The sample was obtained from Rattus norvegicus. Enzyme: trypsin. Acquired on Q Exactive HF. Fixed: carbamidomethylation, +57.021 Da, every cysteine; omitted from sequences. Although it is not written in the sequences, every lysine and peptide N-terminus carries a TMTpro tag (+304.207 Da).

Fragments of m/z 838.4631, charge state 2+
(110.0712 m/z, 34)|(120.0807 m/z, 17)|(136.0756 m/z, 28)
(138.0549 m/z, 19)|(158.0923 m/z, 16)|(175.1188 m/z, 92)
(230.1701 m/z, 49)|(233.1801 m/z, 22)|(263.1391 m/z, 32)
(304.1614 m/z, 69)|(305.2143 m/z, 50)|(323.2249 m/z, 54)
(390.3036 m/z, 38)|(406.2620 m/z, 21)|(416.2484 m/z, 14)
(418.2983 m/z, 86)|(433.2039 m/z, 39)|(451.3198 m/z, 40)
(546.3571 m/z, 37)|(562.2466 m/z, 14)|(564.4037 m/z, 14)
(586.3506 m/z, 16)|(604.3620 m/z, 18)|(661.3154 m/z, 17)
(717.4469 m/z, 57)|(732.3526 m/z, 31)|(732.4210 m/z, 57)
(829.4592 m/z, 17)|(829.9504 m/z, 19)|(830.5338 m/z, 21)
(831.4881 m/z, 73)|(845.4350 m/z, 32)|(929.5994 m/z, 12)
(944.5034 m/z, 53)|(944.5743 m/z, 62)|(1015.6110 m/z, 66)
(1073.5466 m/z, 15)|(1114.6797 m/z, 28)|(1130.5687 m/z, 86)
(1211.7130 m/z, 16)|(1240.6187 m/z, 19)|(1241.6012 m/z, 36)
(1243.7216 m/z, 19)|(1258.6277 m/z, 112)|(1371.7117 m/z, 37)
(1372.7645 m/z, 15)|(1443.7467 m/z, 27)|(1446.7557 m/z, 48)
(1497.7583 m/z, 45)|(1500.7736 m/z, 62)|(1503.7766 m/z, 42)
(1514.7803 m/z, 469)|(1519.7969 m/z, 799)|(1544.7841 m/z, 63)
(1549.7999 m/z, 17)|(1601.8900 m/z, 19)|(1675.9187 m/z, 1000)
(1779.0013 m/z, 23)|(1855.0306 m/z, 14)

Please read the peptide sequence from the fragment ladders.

The neutral mass is 1674.912 Da for the 2+ precursor at m/z 838.4631.

Beginning at water plus a proton (19.018), read the y ions from the C-terminus:
y1 175.1188: +156.1010 = R
y2 304.1614: +129.0426 = E
y3 433.2039: +129.0425 = E
y4 562.2466: +129.0427 = E
y5 661.3154: +99.0688 = V
y6 732.3526: +71.0372 = A
y7 845.4350: +113.0824 = L/I
y8 944.5034: +99.0684 = V
y9 1073.5466: +129.0432 = E
y10 1130.5687: +57.0221 = G
y11 1258.6277: +128.0590 = Q
The last y ion falls 417.29 short of MH+, which corresponds to L/I with the terminal +304.21

Beginning at a proton (1.007), read the b ions from the N-terminus:
b1 418.2983: +417.2910 = L/I with the terminal +304.21
b2 546.3571: +128.0588 = Q
b 732.4210: +186.0639 = tentatively W, or A + D, or E + G, order unknown
b 831.4881: +99.0671 = V
b 944.5743: +113.0862 = L/I
b 1015.6110: +71.0367 = A
b 1114.6797: +99.0687 = V
b 1243.7216: +129.0419 = E
b 1372.7645: +129.0429 = E
Remainder from the last b ion to MH+ minus water: 285.14 = tentatively E + R, or V + W, order unknown

The peptide LQGEVLAVEEER is the match, with a theoretical mass of 1674.911 Da. These steps cannot tell L from I.

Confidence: confident
Peak labels: 1675.92 (p), 1258.63 (y11), 175.12 (y1), 418.30 (b1), 1130.57 (y10), 831.49 (b5), 304.16 (y2), 1015.61 (b7), 944.57 (b6), 732.42 (b4), 944.50 (y8), 305.21 (intact tag), 433.20 (y3), 390.30 (a1), 546.36 (b2), 1241.60 (y11-NH3), 845.44 (y7), 732.35 (y6), 1114.68 (b8), 829.95 (p-NH3 2+), 1243.72 (b9), 1240.62 (y11-H2O), 661.32 (y5), 829.46 (p-H2O 2+), 586.35 (b3-NH3), 158.09 (y1-NH3), 1372.76 (b10), 1073.55 (y9), 562.25 (y4)